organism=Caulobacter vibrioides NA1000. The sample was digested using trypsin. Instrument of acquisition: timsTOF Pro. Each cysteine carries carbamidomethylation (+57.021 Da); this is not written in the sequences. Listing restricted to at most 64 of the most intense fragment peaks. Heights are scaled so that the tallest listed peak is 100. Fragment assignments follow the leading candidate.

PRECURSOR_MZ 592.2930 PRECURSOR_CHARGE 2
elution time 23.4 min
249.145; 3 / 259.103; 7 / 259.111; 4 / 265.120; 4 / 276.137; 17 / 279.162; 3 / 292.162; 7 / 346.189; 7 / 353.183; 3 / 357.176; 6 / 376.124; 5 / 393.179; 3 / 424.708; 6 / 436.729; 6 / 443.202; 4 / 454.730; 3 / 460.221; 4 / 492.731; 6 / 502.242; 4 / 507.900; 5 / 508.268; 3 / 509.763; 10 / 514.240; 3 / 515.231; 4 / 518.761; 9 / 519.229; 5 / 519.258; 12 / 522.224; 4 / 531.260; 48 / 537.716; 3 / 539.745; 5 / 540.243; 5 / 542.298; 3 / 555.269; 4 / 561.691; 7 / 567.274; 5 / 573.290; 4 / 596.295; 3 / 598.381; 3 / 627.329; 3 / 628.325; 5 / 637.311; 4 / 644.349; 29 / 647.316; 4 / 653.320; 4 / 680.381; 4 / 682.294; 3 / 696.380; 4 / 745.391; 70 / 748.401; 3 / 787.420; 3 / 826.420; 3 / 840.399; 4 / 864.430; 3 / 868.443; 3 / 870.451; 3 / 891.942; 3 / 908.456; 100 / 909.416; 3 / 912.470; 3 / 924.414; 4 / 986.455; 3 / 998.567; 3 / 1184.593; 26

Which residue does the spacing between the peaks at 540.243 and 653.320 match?
The gap is 113.077, which matches leucine or isoleucine (L/I), residue mass 113.084.

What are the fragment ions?
346.189 y4, 460.221 y5 +N, 531.260 y6 +A, 644.349 y7 +L, 745.391 y8 +T, 908.456 y9 +Y, 454.730 y9^2, 518.761 y10^2 +Q, 276.137 b2 +FQ, 540.243 b4 +YT, 653.320 b5 +L, 443.202 y5-NH3, 514.240 y6-NH3, 627.329 y7-NH3, 509.763 y10-H2O^2, 259.111 b2-NH3, 265.120 int YT

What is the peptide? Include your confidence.
FQYTLANGGGR, 0.99

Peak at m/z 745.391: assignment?
Identity of m/z 745.391: y8 - the last 8 residues (TLANGGGR), charge 1+.

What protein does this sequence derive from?
TonB-dependent receptor (CCNA_00210, A0A0H3C4Q2), residues 330 to 340.

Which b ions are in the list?
b2, b4 and b5.